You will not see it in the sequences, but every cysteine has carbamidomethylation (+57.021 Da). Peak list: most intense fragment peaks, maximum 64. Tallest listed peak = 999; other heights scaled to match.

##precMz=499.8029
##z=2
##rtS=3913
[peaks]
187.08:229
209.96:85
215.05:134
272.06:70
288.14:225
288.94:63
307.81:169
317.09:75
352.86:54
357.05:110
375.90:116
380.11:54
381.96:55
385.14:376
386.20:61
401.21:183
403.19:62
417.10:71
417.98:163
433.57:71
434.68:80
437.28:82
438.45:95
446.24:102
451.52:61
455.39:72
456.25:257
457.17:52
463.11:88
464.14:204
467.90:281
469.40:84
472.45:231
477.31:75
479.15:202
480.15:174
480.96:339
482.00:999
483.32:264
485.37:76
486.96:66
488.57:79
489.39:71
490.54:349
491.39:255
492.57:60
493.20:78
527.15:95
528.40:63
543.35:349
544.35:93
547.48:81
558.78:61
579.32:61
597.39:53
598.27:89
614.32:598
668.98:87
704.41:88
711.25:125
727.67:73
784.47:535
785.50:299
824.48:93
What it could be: {"DVGLAAALLR": 0.99}
Chemical formula: C44H79N13O13
Calculated mass: 997.5920 Da
Error: -0.8 ppm
Backbone bonds with an ion: 8 of 9
Observed mass: 997.591 Da
Labelled peaks:
187.08 a2
215.05 b2
272.06 b3
288.14 y2
307.81 y6++
385.14 b4
386.20 b4 M+1
401.21 y3
456.25 b5
457.17 b5 M+1
490.54 p-H2O++
527.15 b6
543.35 y5
544.35 y5 M+1
597.39 y6-NH3
598.27 b7
614.32 y6
711.25 b8
784.47 y8
785.50 y8 M+1
824.48 b9

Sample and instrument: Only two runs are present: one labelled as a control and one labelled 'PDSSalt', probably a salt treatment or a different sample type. The sample was digested using trypsin. These are CID spectra. Fragments were measured at unit resolution, so match them within 0.5 m/z.